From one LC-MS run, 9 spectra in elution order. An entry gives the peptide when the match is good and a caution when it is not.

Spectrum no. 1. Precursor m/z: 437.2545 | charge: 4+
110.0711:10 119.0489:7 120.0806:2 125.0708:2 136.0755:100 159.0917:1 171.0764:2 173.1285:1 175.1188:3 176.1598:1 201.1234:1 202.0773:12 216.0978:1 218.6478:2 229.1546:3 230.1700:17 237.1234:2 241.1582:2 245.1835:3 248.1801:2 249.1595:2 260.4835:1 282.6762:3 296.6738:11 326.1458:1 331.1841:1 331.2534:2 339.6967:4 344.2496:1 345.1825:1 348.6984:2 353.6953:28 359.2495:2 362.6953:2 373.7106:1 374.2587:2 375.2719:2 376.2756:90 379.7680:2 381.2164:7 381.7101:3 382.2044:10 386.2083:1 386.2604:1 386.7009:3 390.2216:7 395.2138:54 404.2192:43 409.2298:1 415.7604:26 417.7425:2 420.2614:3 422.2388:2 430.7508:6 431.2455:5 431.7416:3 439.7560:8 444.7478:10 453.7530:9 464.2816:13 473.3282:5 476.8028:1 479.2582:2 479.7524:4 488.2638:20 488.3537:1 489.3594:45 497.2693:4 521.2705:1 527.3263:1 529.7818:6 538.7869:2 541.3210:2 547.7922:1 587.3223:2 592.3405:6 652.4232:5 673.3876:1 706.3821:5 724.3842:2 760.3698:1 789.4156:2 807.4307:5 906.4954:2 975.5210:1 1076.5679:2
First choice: (tmt)-PHQNTVSTYLK(tmt)
Conf.: confident
Next best: none in contention
Error: +0.6 ppm
Share of listed intensity explained: 72%
Observed mass: 1744.989 Da
Assignments: 110.0711 -> H immonium, 136.0755 -> Y immonium, 173.1285 -> int. TV-CO, 201.1234 -> int. TV, 216.0978 -> int. NT, 230.1700 -> tag ion, 245.1835 -> y2 2+, 296.6738 -> b3 2+, 345.1825 -> b4-NH3 2+, 353.6953 -> b4 2+, 359.2495 -> y1-NH3, 376.2756 -> y1, 395.2138 -> b5-H2O 2+, 404.2192 -> b5 2+, 444.7478 -> b6-H2O 2+, 453.7530 -> b6 2+, 464.2816 -> b2, 488.2638 -> b7-H2O 2+, 489.3594 -> y2, 497.2693 -> b7 2+, 538.7869 -> b8-H2O 2+, 547.7922 -> b8 2+, 592.3405 -> b3, 652.4232 -> y3, 706.3821 -> b4, 789.4156 -> b5-H2O, 807.4307 -> b5, 906.4954 -> b6, 975.5210 -> b7-H2O, 1076.5679 -> b8-H2O

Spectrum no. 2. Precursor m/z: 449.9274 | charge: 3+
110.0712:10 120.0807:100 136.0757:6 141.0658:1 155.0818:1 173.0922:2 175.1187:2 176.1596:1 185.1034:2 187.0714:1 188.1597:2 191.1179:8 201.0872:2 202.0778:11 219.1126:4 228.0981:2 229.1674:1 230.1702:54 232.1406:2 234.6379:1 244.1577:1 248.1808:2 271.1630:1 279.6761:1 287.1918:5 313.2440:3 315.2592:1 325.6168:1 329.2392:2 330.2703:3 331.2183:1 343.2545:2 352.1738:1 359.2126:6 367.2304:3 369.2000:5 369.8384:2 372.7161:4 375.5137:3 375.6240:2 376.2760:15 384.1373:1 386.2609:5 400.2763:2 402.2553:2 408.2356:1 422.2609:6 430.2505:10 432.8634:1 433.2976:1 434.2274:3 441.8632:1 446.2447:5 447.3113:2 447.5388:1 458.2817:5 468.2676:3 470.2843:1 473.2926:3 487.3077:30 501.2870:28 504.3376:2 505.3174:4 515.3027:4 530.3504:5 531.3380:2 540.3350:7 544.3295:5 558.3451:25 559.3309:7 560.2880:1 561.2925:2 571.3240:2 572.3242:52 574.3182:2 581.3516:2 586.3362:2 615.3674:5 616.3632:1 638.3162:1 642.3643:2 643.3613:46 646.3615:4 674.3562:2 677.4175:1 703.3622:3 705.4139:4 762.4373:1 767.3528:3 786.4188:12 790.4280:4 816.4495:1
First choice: (tmt)-EAAAAFAE(-h2o)K(tmt)
Conf.: fairly confident
Next best: none in contention
Error: +0.3 ppm
Share of listed intensity explained: 69%
Observed mass: 1346.760 Da
Assignments: 120.0807 -> F immonium, 191.1179 -> int. AF-CO, 219.1126 -> int. AF, 230.1702 -> tag ion, 244.1577 -> y2 2+, 271.1630 -> y3-NH3 2+, 279.6761 -> y3 2+, 331.2183 -> a1, 359.2126 -> b1, 376.2760 -> y1, 402.2553 -> a2, 430.2505 -> b2, 470.2843 -> y2-NH3, 473.2926 -> a3, 487.3077 -> y2, 501.2870 -> b3, 540.3350 -> y3-H2O, 544.3295 -> a4, 558.3451 -> y3, 572.3242 -> b4, 615.3674 -> a5, 643.3613 -> b5, 705.4139 -> y4, 762.4373 -> a6, 790.4280 -> b6

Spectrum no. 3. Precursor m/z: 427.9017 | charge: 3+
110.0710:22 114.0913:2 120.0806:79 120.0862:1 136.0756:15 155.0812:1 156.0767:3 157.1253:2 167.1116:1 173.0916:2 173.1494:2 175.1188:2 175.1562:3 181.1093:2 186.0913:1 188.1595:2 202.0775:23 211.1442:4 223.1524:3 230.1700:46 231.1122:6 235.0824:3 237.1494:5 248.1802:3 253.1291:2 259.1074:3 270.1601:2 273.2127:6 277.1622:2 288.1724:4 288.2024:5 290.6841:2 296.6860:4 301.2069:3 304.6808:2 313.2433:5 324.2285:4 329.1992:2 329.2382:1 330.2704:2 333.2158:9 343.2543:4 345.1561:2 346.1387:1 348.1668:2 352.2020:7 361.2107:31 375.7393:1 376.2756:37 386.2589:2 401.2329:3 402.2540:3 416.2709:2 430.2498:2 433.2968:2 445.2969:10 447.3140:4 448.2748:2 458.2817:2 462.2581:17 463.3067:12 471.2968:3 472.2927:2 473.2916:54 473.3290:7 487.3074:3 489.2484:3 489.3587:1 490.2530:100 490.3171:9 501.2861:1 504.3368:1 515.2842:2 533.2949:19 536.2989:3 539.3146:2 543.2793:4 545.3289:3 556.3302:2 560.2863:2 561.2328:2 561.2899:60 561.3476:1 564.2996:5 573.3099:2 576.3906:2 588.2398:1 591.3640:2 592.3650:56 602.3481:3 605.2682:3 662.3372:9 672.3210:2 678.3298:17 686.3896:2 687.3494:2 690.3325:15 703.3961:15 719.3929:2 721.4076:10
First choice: (tmt)-MEAEFS(-h2o)K(tmt)
Conf.: leaning
Next best: none in contention
Observed mass: 1280.683 Da
Assignments: 120.0806 -> F immonium, 223.1524 -> y2 2+, 230.1700 -> tag ion, 288.1724 -> y3-NH3 2+, 296.6860 -> y3 2+, 333.2158 -> a1, 346.1387 -> int. EFS(-h2o), 352.2020 -> y4-H2O 2+, 361.2107 -> b1, 376.2756 -> y1, 445.2969 -> y2, 462.2581 -> a2, 490.2530 -> b2, 533.2949 -> a3, 543.2793 -> b3-H2O, 561.2899 -> b3, 592.3650 -> y3, 662.3372 -> a4, 672.3210 -> b4-H2O, 690.3325 -> b4, 703.3961 -> y4-H2O, 721.4076 -> y4

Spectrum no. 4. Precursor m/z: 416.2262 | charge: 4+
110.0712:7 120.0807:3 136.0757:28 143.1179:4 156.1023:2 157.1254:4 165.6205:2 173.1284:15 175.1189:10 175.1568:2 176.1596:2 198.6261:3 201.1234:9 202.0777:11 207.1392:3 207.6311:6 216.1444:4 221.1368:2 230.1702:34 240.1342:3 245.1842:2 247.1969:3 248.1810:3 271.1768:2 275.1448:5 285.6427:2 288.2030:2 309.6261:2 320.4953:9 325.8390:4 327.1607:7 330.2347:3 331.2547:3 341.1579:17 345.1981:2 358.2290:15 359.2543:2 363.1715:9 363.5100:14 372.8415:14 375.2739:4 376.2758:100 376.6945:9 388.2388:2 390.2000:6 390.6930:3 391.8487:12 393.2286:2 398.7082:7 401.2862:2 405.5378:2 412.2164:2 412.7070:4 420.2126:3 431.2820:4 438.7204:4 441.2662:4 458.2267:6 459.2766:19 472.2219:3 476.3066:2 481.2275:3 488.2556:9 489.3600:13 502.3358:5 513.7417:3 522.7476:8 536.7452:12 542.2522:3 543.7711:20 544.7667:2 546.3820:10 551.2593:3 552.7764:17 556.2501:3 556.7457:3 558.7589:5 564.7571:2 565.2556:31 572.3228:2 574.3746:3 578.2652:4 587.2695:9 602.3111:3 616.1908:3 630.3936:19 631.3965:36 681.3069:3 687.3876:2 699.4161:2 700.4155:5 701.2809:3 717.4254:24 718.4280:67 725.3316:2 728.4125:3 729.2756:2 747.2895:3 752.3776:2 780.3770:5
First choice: none found
Observed mass: 1660.876 Da

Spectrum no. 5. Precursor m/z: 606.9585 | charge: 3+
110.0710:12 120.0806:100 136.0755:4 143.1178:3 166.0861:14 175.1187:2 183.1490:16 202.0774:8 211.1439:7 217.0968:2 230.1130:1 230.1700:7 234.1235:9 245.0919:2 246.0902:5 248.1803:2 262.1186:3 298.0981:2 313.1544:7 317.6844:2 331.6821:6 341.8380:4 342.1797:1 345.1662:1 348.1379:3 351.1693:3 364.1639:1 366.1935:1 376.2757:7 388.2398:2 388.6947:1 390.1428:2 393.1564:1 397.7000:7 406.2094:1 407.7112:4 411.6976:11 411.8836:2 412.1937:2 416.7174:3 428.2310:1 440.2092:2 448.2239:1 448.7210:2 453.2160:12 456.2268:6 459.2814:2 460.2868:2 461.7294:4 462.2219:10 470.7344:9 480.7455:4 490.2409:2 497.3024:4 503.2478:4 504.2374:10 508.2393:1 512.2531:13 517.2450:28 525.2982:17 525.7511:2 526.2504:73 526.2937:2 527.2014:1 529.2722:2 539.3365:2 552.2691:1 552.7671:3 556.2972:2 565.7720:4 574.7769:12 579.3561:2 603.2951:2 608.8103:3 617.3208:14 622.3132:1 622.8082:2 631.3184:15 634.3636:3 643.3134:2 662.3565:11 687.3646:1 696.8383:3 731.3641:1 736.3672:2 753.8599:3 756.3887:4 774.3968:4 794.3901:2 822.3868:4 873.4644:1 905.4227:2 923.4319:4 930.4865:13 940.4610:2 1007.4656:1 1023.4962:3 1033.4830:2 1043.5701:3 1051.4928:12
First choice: (tmt)-TGHHC(cam)TQPIMNFF
Conf.: confident
Next best: none in contention
Error: -0.4 ppm
Share of listed intensity explained: 69%
Observed mass: 1817.854 Da
Assignments: 110.0710 -> H immonium, 120.0806 -> F immonium, 166.0861 -> y1, 183.1490 -> int. PI-CO, 211.1439 -> int. PI, 230.1130 -> int. TQ, 230.1700 -> tag ion, 234.1235 -> int. NF-CO, 246.0902 -> int. MN, 262.1186 -> int. NF, 298.0981 -> int. HC(cam), 313.1544 -> y2, 331.6821 -> b4 2+, 388.2398 -> b2, 390.1428 -> int. C(cam)TQ, 393.1564 -> int. MNF, 411.6976 -> b5 2+, 453.2160 -> b6-H2O 2+, 456.2268 -> int. PIMN, 462.2219 -> b6 2+, 497.3024 -> a3, 517.2450 -> b7-H2O 2+, 525.2982 -> b3, 526.2504 -> b7 2+, 527.2014 -> int. HC(cam)TQ, 565.7720 -> b8-H2O 2+, 574.7769 -> b8 2+, 603.2951 -> int. PIMNF, 622.3132 -> b9-H2O 2+, 622.8082 -> b9-NH3 2+, 631.3184 -> b9 2+, 634.3636 -> a4, 662.3565 -> b4, 696.8383 -> b10 2+, 753.8599 -> b11 2+, 794.3901 -> a5, 822.3868 -> b5, 905.4227 -> b6-H2O, 923.4319 -> b6, 1023.4962 -> a7, 1033.4830 -> b7-H2O, 1051.4928 -> b7

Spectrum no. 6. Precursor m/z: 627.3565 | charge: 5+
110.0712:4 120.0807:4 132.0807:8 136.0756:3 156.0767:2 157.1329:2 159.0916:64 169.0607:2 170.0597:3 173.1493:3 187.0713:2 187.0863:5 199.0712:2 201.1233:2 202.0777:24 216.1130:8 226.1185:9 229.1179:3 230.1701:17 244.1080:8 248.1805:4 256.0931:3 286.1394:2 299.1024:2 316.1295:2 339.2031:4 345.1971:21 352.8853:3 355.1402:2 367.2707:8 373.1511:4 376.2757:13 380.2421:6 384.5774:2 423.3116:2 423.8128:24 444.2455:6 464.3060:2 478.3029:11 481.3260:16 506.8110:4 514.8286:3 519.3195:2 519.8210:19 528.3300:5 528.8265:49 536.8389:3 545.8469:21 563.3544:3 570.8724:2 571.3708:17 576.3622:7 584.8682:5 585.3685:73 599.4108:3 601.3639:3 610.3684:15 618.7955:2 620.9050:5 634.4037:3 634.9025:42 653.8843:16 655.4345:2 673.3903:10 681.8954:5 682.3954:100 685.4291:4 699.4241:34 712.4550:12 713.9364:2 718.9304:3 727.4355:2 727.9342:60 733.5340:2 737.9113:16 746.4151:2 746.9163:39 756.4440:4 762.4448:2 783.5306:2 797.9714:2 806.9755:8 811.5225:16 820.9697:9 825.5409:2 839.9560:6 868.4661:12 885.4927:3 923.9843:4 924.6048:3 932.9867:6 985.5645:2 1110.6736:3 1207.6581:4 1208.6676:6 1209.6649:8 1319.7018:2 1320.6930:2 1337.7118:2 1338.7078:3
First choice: (tmt)-N(deam)GK(tmt)PVTIVEGWEGSEEDLK(tmt)K(tmt)
Conf.: confident
Next best: none in contention
Error: -2.1 ppm
Share of listed intensity explained: 76%
Observed mass: 3131.746 Da
Assignments: 159.0916 -> W immonium, 169.0607 -> int. EG-H2O, 187.0713 -> int. EG, 201.1233 -> int. VT, 216.1130 -> int. GW-CO, 229.1179 -> int. VE, 230.1701 -> tag ion, 244.1080 -> int. GW, 286.1394 -> int. VEG, 316.1295 -> int. WE, 345.1971 -> b1, 355.1402 -> int. EGW-H2O, 367.2707 -> y2 2+, 373.1511 -> int. EGW, 376.2757 -> y1, 380.2421 -> b3 2+, 423.8128 -> y3 2+, 478.3029 -> b5 2+, 481.3260 -> y4 2+, 519.8210 -> b6-H2O 2+, 528.8265 -> b6 2+, 536.8389 -> y5-H2O 2+, 545.8469 -> y5 2+, 576.3622 -> b7-H2O 2+, 585.3685 -> b7 2+, 601.3639 -> y6-H2O 2+, 610.3684 -> y6 2+, 634.9025 -> b8 2+, 653.8843 -> y7 2+, 655.4345 -> int. K(tmt)PVT, 673.3903 -> y8-H2O 2+, 682.3954 -> y8 2+, 699.4241 -> b9 2+, 718.9304 -> b10-H2O 2+, 727.9342 -> b10 2+, 733.5340 -> y2, 737.9113 -> y9-H2O 2+, 746.9163 -> y9 2+, 820.9697 -> b11 2+, 839.9560 -> y10 2+, 868.4661 -> y11 2+, 885.4927 -> b12 2+, 923.9843 -> y12-H2O 2+, 932.9867 -> y12 2+

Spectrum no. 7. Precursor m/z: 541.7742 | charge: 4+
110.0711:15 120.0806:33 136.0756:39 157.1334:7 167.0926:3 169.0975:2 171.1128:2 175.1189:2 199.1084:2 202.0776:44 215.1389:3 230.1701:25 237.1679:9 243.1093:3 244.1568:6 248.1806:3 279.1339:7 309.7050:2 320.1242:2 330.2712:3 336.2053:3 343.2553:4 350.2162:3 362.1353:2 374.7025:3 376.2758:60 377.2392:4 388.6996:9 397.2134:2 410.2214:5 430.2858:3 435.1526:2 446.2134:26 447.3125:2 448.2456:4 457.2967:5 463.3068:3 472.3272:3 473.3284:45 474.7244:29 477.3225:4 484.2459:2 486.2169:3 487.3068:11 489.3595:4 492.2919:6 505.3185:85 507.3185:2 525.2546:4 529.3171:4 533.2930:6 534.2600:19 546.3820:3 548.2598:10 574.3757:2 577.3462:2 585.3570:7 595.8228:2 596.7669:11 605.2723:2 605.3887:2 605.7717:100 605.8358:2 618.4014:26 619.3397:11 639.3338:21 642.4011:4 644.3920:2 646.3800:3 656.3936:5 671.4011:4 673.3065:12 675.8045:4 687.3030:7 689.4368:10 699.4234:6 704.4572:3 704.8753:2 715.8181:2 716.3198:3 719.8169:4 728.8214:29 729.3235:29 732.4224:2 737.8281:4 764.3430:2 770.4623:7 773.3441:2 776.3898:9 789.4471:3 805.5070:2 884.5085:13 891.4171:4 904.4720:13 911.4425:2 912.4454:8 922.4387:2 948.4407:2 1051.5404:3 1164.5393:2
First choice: (tmt)-FFDHDGFDYTAIEK(tmt) as its M+1 isotope
Conf.: confident
Next best: none in contention
Share of listed intensity explained: 62%
Observed mass: 2163.068 Da (M+1 peak)
Assignments: 110.0711 -> H immonium, 120.0806 -> F immonium, 136.0756 -> Y immonium, 230.1701 -> tag ion, 244.1568 -> y2-H2O 2+, 309.7050 -> y3 2+, 320.1242 -> int. DGF, 376.2758 -> y1, 377.2392 -> b1, 388.6996 -> b4 2+, 435.1526 -> int. DGFD, 446.2134 -> b5 2+, 474.7244 -> b6 2+, 487.3068 -> y2-H2O, 505.3185 -> y2, 548.2598 -> b7 2+, 596.7669 -> b8-H2O 2+, 605.7717 -> b8 2+, 618.4014 -> y3, 639.3338 -> b3, 687.3030 -> b9 2+, 689.4368 -> y4, 728.8214 -> b10-H2O 2+, 729.3235 -> b10-H2O 2+ isotope, 737.8281 -> b10 2+, 764.3430 -> b11-H2O 2+, 773.3441 -> b11 2+, 776.3898 -> b4, 891.4171 -> b5, 948.4407 -> b6

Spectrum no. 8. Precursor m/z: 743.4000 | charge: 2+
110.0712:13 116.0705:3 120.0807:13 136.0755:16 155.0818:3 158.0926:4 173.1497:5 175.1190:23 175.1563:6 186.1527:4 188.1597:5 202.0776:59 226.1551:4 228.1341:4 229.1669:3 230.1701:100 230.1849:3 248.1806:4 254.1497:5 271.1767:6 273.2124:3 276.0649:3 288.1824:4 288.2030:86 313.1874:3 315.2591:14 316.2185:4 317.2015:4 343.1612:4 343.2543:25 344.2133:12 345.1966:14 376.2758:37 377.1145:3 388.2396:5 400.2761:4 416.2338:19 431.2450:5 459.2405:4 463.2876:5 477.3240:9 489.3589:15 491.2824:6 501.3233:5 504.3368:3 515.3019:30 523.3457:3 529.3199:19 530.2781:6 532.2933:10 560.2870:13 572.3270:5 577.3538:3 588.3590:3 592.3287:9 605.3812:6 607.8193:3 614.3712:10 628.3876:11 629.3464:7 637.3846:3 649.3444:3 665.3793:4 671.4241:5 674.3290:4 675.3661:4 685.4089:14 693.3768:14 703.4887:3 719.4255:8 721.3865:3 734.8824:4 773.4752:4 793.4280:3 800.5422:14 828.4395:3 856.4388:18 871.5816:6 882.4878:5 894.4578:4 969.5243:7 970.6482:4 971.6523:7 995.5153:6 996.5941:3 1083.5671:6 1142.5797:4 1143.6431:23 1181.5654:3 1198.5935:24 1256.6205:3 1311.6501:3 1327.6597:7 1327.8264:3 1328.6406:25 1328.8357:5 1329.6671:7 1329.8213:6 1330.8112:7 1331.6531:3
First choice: (tmt)-NFTTYLNDLR
Conf.: leaning
Next best: none in contention
Observed mass: 1484.785 Da
Assignments: 120.0807 -> F immonium, 136.0755 -> Y immonium, 158.0926 -> y1-NH3, 175.1190 -> y1, 230.1701 -> tag ion, 271.1767 -> y2-NH3, 288.2030 -> y2, 316.2185 -> a1, 343.1612 -> int. LND, 344.2133 -> b1, 463.2876 -> a2, 491.2824 -> b2, 592.3287 -> b3, 665.3793 -> a4, 675.3661 -> b4-H2O, 693.3768 -> b4, 734.8824 -> precursor-NH3 2+, 828.4395 -> a5, 856.4388 -> b5, 969.5243 -> b6, 995.5153 -> y8, 1083.5671 -> b7, 1142.5797 -> y9, 1181.5654 -> b8-NH3, 1198.5935 -> b8

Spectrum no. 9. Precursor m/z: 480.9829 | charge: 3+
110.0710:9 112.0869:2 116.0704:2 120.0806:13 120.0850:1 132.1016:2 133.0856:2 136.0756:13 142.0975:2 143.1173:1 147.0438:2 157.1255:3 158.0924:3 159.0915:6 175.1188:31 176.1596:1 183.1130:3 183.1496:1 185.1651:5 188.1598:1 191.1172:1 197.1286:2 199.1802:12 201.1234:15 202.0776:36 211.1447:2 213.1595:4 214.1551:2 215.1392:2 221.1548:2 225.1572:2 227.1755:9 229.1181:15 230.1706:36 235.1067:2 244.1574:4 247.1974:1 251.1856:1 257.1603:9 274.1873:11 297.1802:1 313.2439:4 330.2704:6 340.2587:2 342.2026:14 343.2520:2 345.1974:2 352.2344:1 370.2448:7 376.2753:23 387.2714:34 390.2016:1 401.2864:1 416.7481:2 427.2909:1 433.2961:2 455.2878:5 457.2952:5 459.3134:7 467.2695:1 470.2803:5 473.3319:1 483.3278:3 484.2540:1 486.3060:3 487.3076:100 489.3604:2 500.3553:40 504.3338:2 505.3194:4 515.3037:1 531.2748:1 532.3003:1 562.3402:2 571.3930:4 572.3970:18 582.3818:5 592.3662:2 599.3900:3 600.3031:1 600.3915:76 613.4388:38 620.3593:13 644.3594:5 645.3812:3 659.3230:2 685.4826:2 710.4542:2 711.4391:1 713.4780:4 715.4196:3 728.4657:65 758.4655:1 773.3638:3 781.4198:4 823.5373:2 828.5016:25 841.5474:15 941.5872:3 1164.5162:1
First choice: K(tmt)ELLDLILVR
Conf.: confident
Next best: none in contention
Error: -0.7 ppm
Share of listed intensity explained: 74%
Observed mass: 1439.927 Da
Assignments: 112.0869 -> R-NH3 immonium, 158.0924 -> y1-NH3, 175.1188 -> y1, 185.1651 -> int. LV-CO, 199.1802 -> int. LL-CO, 201.1234 -> int. LD-CO, 213.1595 -> int. LV, 227.1755 -> int. LL, 229.1181 -> int. LD, 230.1706 -> tag ion, 244.1574 -> b2 2+, 257.1603 -> y2-NH3, 274.1873 -> y2, 330.2704 -> a1, 340.2587 -> int. LIL, 342.2026 -> int. LLD, 370.2448 -> y3-NH3, 387.2714 -> y3, 455.2878 -> int. LLDL, 459.3134 -> a2, 470.2803 -> b2-NH3, 483.3278 -> y4-NH3, 487.3076 -> b2, 500.3553 -> y4, 572.3970 -> a3, 582.3818 -> b3-H2O, 600.3915 -> b3, 613.4388 -> y5, 685.4826 -> a4, 710.4542 -> y6-H2O, 711.4391 -> y6-NH3, 713.4780 -> b4, 728.4657 -> y6, 823.5373 -> y7-H2O, 828.5016 -> b5, 841.5474 -> y7, 941.5872 -> b6

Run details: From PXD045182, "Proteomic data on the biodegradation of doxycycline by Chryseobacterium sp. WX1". The sample originates from Chryseobacterium sp. P567. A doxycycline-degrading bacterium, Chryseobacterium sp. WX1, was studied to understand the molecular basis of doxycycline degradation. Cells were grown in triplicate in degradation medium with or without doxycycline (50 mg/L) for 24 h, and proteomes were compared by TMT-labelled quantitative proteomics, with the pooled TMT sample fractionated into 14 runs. The proteins underwent trypsin digestion. Acquisition: HCD on Orbitrap Exploris 480.